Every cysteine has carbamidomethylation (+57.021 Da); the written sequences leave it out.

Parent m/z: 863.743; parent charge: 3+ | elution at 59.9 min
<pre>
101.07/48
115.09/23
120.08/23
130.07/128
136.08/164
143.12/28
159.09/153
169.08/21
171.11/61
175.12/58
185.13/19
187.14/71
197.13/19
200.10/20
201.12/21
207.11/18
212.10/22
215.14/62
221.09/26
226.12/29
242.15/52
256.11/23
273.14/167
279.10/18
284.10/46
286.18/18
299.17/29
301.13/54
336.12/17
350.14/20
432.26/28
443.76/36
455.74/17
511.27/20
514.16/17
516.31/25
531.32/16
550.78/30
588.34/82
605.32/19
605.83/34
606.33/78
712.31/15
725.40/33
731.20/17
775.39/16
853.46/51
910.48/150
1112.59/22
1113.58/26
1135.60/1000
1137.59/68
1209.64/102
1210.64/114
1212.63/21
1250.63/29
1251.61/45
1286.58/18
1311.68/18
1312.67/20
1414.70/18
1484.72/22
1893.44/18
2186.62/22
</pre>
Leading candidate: NWDDYGAIGLAYDPQGGAHGVASVR
Confidence in the match: very likely
Mods: none
Molecular formula: C114H165N33O37
Monoisotopic mass: 2588.2044 Da
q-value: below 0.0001
Measured neutral mass: 2588.207 Da
Peak identities:
101.07  imm. Q
136.08  imm. Y
143.12  int. IG-CO
159.09  imm. W
171.11  int. IG
175.12  y1
185.13  int. AI
221.09  int. YG
226.12  int. PQ
242.15  int. GAI
273.14  a2
279.10  int. DY
284.10  b2-NH3
299.17  int. GAIG
301.13  b2
336.12  int. DYG
432.26  y4
455.74  y10++
511.27  y11-NH3++
514.16  b4-NH3
531.32  y5
588.34  y6
725.40  y7
853.46  y9
910.48  y10
1135.60  y12
1250.63  y13
1484.72  y15
Probably mixed in: TLAQTPPELAADIVER/2 at m/z 862.47, with b2 215.14, b3 286.18, y4 516.31, y10 1112.59, y11 1209.64

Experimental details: Sample details: material: cell pellet. Proteins were digested with trypsin. Measured on Q Exactive.